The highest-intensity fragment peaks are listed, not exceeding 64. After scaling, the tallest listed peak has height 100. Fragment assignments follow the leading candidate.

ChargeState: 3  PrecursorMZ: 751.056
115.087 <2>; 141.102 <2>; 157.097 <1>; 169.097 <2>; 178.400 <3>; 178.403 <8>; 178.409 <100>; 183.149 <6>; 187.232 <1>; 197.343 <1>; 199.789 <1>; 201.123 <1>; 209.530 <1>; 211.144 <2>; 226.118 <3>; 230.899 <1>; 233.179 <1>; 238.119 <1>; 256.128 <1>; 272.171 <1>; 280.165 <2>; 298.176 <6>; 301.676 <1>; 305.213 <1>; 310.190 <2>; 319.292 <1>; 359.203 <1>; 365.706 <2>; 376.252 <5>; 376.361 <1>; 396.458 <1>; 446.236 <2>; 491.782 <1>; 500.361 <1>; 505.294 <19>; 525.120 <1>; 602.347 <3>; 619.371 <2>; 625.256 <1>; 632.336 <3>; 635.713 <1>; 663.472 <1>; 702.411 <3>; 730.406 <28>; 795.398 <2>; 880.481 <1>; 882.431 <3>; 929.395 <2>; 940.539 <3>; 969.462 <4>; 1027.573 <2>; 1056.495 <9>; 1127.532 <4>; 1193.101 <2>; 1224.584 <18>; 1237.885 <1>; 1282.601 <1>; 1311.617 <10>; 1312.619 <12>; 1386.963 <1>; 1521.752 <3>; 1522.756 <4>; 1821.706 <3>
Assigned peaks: 272.171 is y2 +PR; 359.203 is y3 +S; 446.236 is y4 +S; 632.336 is y6 +SV; 795.398 is y7 +Y; 882.431 is y8 +S; 969.462 is y9 +S; 1056.495 is y10 +S; 1127.532 is y11 +A; 1224.584 is y12 +P; 1311.617 is y13 +S; 1521.752 is y15 +PL; 376.252 is b1 +[+304.2071]-A; 505.294 is b2 +E; 602.347 is b3 +P; 730.406 is b4 +Q; 940.539 is b6 +PL; 1027.573 is b7 +S; 702.411 is a4; 238.119 is internal SPA-H2O; 256.128 is internal SPA; 280.165 is internal PLS-H2O; 298.176 is internal PLS; 305.213 is whole tag; 1312.619 is y13 isotope; 1522.756 is y15 isotope
Possible sequences:
#1 [+304.2071]-AEPQPLSPASSSYSVSSPR	secure, 99%
Monoisotopic mass: 2250.1453 Da; Cleavages seen: 15 of 18; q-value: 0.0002; From protein: Cyclic AMP-dependent transcription factor ATF-6 alpha (ATF6, P18850); Protein positions: 88-106; Organism: Homo sapiens

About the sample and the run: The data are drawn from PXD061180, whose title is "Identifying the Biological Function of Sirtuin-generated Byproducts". Derived from Homo sapiens. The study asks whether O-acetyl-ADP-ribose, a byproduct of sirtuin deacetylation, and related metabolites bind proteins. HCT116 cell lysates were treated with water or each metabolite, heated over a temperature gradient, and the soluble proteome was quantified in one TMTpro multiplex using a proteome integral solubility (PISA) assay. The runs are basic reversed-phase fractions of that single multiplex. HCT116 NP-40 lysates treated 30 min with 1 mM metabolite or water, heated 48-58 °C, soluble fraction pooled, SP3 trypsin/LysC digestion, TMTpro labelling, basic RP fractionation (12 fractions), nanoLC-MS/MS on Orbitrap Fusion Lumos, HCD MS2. Sample conditions: strain: HCT116; material: cell lysate; extract: soluble fraction after 48-58 °C heat gradient; multiplexed treatments: water control, O-acetyl-ADP-ribose, ADP-ribose, nicotinamide, NAD, AMP (1 mM each). Enzymatic digestion was performed using trypsin. Run on Orbitrap Fusion Lumos, fragmented with HCD.